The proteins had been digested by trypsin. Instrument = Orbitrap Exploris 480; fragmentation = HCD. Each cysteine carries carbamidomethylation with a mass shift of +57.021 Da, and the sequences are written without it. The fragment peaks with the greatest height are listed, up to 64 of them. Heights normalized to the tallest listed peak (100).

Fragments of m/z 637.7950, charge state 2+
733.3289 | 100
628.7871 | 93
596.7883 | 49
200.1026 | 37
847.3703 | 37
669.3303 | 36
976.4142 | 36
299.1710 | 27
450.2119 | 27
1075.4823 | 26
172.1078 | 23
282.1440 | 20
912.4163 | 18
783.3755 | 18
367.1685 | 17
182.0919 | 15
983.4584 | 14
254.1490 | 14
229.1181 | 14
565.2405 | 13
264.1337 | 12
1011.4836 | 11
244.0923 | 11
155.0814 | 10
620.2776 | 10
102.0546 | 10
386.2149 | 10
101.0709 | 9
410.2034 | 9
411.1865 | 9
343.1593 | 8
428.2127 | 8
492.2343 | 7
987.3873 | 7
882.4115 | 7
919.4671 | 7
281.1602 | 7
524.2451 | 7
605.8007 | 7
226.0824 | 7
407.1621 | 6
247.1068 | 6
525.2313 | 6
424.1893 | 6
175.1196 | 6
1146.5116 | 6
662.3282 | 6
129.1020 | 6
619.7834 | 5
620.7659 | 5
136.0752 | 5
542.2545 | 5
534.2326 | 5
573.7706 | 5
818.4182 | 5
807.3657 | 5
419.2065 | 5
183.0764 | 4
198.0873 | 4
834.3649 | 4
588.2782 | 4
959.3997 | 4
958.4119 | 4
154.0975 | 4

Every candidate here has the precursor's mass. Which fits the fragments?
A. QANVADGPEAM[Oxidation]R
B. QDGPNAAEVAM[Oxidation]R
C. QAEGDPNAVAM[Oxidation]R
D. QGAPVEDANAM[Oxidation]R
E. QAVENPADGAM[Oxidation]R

Option E.

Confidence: firm, 99%
Interpreted peaks: 101.0709 (a1), 102.0546 (E immonium), 172.1078 (a2), 175.1196 (y1), 182.0919 (b2-H2O), 183.0764 (b2-NH3), 200.1026 (b2), 226.0824 (internal EN-H2O), 229.1181 (internal VE), 244.0923 (internal EN), 281.1602 (b3-H2O), 282.1440 (b3-NH3), 299.1710 (b3), 343.1593 (internal VEN), 367.1685 (y7 2+), 386.2149 (y4-CH4SO), 410.2034 (b4-H2O), 411.1865 (b4-NH3), 424.1893 (y8 2+), 428.2127 (b4), 450.2119 (y4), 524.2451 (b5-H2O), 525.2313 (b5-NH3), 542.2545 (b5), 565.2405 (y5), 628.7871 (prec-H2O 2+), 669.3303 (y7-CH4SO), 733.3289 (y7), 783.3755 (y8-CH4SO), 807.3657 (b8-H2O), 847.3703 (y8), 912.4163 (y9-CH4SO), 958.4119 (y9-H2O), 976.4142 (y9), 1011.4836 (y10-CH4SO), 1075.4823 (y10), 1146.5116 (y11)